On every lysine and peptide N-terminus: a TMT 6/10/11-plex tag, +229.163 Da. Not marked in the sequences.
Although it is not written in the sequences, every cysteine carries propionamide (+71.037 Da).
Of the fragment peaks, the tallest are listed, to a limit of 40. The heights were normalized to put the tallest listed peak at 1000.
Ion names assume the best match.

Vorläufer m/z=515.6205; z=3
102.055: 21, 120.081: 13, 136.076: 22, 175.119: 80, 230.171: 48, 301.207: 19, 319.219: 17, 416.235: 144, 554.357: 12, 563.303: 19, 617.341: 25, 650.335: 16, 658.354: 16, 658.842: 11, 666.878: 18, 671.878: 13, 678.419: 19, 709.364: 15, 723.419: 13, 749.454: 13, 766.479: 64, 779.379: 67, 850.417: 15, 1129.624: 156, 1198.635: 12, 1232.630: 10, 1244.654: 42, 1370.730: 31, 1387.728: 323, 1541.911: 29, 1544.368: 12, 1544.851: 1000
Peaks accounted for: 175.119 (y1), 766.479 (y4), 1129.624 (y7), 1244.654 (y8), 301.207 (b1), 416.235 (b2), 563.303 (b3), 650.335 (b4), 779.379 (b5), 850.417 (b6), 1370.730 (b8), 678.419 (y3-NH3), 749.454 (y4-NH3), 1544.851 (parent), 102.055 (imm. E), 120.081 (imm. F), 136.076 (imm. Y), 230.171 (intact tag)
Putative IDs:
  ADFSEAYKR | almost certain
Mods: only the fixed ones
Molecular formula: C64[13C]8H111N15[15N]2O20
Theoretical neutral mass: 1543.8400 Da
Precursor mass error: -0.2 ppm
Intensity explained: 77%
Bonds covered: 7 of 8
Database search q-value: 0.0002
Source protein: 2',3'-cyclic-nucleotide 3'-phosphodiesterase (Cnp, P16330)
Position in protein: 94-102
Species: Mus musculus
Measured neutral mass: 1543.840 Da

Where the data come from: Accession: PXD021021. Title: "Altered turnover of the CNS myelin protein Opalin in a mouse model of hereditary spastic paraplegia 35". The sample originates from Mus musculus. The sample: material: brain myelin; mixed conditions: wild type and FA2H knockout at 6, 13 and 17 months. Proteins were proteolysed with trypsin. Spectrometer: LTQ Orbitrap Velos. The software merged each recognised isotope cluster into one peak at charge 1.